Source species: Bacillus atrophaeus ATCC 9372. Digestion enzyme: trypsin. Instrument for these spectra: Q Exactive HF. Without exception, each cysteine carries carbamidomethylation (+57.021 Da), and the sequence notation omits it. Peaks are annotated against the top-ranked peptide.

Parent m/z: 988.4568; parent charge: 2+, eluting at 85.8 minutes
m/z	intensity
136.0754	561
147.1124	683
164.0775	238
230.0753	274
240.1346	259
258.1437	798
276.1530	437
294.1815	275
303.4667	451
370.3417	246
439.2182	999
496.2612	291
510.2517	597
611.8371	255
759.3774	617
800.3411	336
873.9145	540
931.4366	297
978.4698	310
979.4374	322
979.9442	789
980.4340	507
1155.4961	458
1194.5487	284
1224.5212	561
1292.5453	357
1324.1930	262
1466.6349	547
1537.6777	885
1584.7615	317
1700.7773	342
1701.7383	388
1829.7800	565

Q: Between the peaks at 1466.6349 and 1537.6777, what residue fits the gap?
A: The observed gap, 71.0428, agrees with the residue mass of alanine (A), 71.0371.

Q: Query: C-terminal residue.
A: The residue is lysine (K).

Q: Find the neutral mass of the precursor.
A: In daltons, 1974.899, from (m/z − 1.00728) × 2.

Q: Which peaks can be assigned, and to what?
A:
- 136.0754: imm. Y
- 147.1124: y1
- 230.0753: b2
- 258.1437: y2-H2O
- 276.1530: y2
- 439.2182: y3
- 510.2517: y4
- 759.3774: y12(2+)
- 873.9145: y14(2+)
- 931.4366: y15(2+)
- 979.4374: precursor-H2O(2+)
- 979.9442: precursor-NH3(2+)
- 1224.5212: b10
- 1466.6349: b12
- 1537.6777: b13
- 1829.7800: b15

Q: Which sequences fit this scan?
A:
* NDNDFIYRGELEAYEK (confidence 99%)